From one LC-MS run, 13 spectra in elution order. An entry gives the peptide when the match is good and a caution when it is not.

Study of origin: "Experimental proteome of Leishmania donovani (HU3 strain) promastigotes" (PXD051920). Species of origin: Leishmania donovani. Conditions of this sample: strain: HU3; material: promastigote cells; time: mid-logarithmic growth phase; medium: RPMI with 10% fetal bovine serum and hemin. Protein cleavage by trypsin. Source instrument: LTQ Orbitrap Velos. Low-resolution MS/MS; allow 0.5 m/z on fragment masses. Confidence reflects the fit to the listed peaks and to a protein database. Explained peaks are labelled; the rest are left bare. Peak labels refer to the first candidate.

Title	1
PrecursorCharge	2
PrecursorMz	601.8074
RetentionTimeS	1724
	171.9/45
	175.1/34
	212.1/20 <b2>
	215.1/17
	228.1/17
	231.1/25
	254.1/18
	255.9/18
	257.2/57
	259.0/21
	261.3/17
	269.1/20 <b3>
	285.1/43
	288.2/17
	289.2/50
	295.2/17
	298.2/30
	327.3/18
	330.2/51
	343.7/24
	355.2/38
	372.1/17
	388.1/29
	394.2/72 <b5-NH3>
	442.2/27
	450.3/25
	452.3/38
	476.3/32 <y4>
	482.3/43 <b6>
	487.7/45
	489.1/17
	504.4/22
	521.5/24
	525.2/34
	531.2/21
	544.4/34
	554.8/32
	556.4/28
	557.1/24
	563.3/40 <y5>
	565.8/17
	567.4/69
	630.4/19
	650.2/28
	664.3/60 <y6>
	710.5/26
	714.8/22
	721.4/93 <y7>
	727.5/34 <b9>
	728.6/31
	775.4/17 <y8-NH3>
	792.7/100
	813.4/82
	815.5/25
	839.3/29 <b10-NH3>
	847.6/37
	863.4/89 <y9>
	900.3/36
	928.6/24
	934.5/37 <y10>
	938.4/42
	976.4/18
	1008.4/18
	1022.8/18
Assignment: NPGAAAGTSEVTK
Reliability: very strong

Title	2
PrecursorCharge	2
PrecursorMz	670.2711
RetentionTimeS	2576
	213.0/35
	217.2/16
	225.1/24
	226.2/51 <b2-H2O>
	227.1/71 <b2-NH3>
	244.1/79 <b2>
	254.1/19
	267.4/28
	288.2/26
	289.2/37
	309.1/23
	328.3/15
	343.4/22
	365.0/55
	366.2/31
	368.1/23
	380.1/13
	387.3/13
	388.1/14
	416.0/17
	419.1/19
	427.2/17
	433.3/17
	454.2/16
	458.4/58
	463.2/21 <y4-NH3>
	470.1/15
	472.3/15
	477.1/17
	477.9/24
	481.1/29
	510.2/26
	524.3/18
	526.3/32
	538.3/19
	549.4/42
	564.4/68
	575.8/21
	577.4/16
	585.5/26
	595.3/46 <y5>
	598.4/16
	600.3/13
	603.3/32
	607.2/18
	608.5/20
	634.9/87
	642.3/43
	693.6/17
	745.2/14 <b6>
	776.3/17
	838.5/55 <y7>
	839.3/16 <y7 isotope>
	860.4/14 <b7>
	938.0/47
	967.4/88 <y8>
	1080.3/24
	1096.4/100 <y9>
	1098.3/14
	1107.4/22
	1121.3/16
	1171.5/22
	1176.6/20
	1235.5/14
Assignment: NEEENEDDFAK
Reliability: very strong

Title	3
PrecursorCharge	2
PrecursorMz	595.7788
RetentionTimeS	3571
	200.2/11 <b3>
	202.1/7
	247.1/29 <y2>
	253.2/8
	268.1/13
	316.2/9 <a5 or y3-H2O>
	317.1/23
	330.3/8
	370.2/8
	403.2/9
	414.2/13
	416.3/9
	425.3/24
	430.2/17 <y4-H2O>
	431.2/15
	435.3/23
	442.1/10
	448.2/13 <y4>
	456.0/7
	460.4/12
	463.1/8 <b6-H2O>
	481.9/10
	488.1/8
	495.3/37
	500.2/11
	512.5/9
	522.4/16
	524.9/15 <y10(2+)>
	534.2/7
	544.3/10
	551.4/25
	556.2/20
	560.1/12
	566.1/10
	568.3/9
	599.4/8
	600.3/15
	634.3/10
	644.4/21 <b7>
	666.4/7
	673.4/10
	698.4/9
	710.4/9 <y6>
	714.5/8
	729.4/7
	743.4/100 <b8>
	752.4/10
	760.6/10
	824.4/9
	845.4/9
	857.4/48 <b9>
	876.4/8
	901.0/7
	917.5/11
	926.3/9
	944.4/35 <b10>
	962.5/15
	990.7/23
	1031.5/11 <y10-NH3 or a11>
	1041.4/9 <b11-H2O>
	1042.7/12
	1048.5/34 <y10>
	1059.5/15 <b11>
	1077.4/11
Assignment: AAGGSHYVNSDL
Reliability: very strong

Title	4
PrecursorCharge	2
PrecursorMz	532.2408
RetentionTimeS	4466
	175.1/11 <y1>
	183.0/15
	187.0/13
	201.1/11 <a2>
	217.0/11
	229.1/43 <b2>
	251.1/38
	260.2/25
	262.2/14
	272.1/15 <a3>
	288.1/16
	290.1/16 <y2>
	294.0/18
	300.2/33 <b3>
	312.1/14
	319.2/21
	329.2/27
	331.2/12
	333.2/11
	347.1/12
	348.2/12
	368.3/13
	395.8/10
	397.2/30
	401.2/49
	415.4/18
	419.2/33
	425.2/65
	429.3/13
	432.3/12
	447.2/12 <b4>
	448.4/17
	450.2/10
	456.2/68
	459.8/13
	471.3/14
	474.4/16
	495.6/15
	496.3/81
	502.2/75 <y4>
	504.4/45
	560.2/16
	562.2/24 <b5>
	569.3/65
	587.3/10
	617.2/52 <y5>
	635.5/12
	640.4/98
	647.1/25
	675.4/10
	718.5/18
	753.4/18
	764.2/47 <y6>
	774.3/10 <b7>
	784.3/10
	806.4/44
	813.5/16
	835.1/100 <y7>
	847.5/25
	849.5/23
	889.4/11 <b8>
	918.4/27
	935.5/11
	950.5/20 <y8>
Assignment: IDAFDPDDR
Reliability: very strong

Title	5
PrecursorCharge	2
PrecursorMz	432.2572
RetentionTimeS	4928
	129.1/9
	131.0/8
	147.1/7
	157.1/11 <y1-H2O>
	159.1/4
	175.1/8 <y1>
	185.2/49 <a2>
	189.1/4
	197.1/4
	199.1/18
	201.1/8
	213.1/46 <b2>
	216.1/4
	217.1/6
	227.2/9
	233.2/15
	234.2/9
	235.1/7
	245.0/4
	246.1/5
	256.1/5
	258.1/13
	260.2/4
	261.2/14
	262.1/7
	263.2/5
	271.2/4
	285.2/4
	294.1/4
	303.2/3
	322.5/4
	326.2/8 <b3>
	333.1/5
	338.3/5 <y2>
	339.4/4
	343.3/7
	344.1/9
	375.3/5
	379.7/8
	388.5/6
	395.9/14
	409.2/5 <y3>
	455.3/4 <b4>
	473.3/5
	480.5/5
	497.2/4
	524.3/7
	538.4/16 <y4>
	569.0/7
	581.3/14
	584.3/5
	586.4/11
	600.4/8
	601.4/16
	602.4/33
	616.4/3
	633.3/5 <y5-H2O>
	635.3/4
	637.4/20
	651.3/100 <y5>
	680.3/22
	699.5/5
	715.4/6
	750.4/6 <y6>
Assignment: LVLEAYR
Reliability: very strong

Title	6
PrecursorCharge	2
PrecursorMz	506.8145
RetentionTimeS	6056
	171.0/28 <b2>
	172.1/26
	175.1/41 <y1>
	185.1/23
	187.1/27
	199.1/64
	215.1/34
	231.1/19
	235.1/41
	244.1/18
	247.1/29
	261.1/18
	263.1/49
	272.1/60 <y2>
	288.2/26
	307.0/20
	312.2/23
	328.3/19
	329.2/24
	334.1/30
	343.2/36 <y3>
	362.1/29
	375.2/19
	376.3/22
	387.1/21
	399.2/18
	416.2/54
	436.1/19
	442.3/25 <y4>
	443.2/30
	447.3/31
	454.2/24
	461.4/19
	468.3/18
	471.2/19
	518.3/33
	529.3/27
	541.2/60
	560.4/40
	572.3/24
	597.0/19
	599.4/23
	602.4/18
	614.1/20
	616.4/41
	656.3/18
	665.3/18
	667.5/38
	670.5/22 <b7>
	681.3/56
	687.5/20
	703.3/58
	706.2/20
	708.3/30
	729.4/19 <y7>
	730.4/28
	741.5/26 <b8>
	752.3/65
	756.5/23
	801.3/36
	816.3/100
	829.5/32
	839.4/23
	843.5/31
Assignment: AVLSSLVAPR
Reliability: strong

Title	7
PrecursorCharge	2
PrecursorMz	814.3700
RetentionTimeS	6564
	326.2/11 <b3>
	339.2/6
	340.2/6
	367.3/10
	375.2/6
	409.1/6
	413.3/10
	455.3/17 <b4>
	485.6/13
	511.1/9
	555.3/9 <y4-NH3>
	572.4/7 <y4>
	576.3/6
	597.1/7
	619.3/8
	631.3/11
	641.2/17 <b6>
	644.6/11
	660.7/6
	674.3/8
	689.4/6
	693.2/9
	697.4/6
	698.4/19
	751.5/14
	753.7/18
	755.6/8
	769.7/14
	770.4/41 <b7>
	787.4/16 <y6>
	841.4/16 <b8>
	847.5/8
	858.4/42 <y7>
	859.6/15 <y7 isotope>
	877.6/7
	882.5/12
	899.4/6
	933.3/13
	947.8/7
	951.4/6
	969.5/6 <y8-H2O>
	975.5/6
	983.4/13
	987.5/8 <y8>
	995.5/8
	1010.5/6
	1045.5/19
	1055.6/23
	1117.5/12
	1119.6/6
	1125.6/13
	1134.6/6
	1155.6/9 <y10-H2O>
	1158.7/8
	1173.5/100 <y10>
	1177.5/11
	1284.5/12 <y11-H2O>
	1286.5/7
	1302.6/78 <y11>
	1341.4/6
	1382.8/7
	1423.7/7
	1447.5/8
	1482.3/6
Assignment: DPIEGEEANTDYFK
Reliability: strong

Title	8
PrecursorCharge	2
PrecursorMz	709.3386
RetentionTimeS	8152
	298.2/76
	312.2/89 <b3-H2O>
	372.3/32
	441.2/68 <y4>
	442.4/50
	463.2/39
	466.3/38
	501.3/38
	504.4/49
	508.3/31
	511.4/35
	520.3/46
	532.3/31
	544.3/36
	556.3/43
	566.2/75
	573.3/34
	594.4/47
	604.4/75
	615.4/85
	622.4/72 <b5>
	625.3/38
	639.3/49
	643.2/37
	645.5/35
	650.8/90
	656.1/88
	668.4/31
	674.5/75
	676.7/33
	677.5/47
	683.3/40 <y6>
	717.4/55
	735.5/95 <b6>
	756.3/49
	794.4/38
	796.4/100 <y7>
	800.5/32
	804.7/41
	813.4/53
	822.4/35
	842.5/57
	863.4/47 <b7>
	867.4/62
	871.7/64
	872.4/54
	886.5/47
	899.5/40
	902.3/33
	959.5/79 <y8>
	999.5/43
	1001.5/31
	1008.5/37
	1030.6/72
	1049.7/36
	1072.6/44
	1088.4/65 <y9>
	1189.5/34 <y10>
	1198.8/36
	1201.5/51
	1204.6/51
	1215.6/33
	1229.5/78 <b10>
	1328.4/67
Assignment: DITEYLQNHDVA
Reliability: very strong

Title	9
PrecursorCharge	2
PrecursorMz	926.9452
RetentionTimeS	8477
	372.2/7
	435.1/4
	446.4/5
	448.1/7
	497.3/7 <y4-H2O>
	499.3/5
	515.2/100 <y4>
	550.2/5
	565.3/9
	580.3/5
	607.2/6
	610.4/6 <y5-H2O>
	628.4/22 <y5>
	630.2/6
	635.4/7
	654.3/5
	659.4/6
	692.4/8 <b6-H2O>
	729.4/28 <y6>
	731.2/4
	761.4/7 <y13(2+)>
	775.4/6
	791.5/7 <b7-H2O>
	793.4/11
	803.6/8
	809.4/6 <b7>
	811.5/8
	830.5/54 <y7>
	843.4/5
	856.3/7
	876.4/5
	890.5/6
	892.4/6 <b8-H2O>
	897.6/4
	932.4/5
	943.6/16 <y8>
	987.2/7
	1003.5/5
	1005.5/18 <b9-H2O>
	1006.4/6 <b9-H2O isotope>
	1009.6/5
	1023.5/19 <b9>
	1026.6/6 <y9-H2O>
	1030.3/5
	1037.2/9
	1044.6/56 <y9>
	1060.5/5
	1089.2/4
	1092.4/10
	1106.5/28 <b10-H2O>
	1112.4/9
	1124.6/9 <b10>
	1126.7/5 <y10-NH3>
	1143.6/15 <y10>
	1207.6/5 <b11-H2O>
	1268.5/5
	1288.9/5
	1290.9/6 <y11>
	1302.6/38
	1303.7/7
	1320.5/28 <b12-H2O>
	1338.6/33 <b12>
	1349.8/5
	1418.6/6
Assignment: EDSAC(cam)FVTLTTLPQDR
Reliability: very strong

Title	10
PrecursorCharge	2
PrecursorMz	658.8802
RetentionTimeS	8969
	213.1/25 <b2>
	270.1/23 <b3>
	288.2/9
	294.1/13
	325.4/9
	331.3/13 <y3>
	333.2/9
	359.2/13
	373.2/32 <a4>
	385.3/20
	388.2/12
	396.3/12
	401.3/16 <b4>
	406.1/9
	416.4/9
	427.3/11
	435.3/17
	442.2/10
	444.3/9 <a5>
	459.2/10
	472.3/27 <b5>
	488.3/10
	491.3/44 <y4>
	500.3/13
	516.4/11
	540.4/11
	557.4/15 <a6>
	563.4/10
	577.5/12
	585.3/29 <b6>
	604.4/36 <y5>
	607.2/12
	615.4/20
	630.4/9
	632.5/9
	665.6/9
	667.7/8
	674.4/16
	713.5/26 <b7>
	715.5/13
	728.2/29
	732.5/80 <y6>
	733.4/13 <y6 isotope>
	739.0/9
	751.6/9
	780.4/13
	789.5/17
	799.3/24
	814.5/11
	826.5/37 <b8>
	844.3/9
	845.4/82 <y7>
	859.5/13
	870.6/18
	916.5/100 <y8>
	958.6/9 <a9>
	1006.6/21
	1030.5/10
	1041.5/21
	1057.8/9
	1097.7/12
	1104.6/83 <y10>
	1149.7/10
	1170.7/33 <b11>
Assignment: VLGMAIQIC(cam)AIK
Reliability: very strong

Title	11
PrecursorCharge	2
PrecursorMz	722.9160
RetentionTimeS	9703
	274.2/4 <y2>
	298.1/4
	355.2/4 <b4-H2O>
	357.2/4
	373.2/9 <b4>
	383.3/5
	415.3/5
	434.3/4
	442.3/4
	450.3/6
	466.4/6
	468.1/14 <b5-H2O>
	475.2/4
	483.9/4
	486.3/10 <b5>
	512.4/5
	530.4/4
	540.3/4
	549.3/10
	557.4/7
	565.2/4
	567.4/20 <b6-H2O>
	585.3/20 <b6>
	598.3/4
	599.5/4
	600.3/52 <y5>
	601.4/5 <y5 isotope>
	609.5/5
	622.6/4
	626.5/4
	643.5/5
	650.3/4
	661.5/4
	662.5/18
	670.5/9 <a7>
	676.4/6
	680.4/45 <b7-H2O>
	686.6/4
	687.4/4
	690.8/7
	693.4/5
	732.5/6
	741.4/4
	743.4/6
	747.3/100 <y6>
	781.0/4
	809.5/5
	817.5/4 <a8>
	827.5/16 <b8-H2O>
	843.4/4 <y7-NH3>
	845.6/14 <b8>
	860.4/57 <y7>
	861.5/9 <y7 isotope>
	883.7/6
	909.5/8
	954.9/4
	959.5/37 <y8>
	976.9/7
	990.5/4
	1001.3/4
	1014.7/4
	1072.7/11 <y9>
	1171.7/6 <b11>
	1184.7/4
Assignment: TTGLLVLFPNDVR
Reliability: very strong

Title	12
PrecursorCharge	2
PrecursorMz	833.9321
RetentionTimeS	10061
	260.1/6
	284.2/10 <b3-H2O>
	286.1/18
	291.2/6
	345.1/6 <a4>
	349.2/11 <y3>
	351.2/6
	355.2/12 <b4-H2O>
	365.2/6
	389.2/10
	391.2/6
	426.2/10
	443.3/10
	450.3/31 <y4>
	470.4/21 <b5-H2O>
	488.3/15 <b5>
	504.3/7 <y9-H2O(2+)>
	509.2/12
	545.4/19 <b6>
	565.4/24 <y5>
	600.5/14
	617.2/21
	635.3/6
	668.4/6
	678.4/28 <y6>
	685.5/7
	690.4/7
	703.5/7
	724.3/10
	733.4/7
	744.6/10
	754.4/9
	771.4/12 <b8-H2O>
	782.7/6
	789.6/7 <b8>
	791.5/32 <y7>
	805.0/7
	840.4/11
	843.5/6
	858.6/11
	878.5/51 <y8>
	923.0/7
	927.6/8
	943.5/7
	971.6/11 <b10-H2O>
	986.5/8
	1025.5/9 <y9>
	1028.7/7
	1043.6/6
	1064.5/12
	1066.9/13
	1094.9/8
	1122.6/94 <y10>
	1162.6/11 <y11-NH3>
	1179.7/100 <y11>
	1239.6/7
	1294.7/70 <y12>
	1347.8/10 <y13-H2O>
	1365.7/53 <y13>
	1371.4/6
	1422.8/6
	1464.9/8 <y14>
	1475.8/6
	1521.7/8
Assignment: TTVADGPFSLLDTAMK
Reliability: very strong

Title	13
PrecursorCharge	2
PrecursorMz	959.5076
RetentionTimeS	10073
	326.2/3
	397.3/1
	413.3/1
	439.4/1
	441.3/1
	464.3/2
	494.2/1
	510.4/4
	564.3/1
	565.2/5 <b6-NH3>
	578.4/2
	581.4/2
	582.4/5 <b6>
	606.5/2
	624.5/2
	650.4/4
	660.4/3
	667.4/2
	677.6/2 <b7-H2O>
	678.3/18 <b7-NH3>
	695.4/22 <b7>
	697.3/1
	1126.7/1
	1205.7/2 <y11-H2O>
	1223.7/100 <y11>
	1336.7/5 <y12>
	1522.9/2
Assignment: ANPLDALPPSSFVLDAYK
Reliability: weak